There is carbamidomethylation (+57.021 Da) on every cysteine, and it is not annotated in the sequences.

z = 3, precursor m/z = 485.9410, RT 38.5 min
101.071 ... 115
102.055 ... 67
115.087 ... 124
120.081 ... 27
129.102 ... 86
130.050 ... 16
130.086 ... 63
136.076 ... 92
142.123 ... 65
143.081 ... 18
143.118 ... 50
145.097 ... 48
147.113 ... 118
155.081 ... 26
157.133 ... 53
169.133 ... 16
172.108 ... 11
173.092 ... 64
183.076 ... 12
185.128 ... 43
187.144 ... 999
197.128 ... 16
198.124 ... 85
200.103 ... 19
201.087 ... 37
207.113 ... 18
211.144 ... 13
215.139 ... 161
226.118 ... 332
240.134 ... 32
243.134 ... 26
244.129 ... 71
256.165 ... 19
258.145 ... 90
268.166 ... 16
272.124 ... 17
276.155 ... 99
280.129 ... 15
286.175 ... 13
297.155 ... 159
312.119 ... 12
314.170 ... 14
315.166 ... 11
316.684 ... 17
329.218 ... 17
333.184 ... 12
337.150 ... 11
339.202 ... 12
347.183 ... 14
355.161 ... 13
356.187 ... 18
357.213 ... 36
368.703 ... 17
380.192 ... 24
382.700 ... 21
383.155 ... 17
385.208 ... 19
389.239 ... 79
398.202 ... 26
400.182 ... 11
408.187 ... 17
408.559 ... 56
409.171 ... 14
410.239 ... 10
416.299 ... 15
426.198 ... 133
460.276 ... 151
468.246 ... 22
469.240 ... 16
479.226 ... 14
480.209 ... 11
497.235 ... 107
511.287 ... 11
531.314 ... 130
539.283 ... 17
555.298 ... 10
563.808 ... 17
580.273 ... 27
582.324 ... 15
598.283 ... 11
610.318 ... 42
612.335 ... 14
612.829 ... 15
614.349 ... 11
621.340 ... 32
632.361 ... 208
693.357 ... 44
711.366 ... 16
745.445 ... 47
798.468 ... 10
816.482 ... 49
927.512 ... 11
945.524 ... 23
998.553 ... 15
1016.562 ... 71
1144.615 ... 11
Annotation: 147.11: y1+ +K; 276.16: y2+ +E; 389.24: y3+ +L; 460.28: y4+ +A; 531.31: y5+ +A; 632.36: y6+ +T; 316.68: y6++; 745.45: y7+ +L; 816.48: y8+ +A; 945.52: y9+ +E; 1016.56: y10+ +A; 1144.62: y11+ +Q; 621.34: y12++ +P; 215.14: b2+ +TI; 511.29: b5+ +PQA; 711.37: b7+ +EA; 129.10: y1-H2O+; 130.09: y1-NH3+; 258.15: y2-H2O+; 614.35: y6-H2O+; 798.47: y8-H2O+; 927.51: y9-H2O+; 998.55: y10-H2O+; 563.81: y11-H2O++; 612.34: y12-H2O++; 612.83: y12-NH3++; 197.13: b2-H2O+; 693.36: b7-H2O+; 187.14: a2+; 115.09: int AA-CO; 143.08: int AA; 145.10: int TA-CO; 155.08: int TA-H2O; 157.13: int AL-CO; 172.11: int QA-CO; 173.09: int TA; 183.08: int AE-H2O; 185.13: int AL; 198.12: int PQ-CO; 200.10: int QA; 201.09: int AE; 211.14: int IP; 226.12: int PQ; 243.13: int LE; 244.13: int TAA; 256.17: int AAL; 268.17: int ALT-H2O; 272.12: int AEA; 286.18: int ALT; 297.16: int PQA; 314.17: int EAL; 339.20: int IPQ; 357.21: int ALTA; 385.21: int AEAL; 400.18: int QAEA; 410.24: int IPQA; 426.20: int PQAE; 497.24: int PQAEA; 610.32: int PQAEAL; 101.07: imm. Q; 102.06: imm. E
Best hit: TIPQAEALTAALEK (very strong)
Precursor error: +2.1 ppm
Matched intensity: 85%
Backbone bonds with an ion: 12 of 13
Protein match: Adenylate kinase (adk, C7GCY3)
Species: Roseburia intestinalis
Neutral mass: 1454.801 Da

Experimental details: The sample under study is from Roseburia intestinalis L1-82. Recorded for this sample: strain: L1-82; genome: PRJNA30005; medium: YCFA with 0.5% acetylated galactoglucomannan; time: mid-exponential phase. Peptides were generated by digestion with trypsin. Measured on Q Exactive (HCD).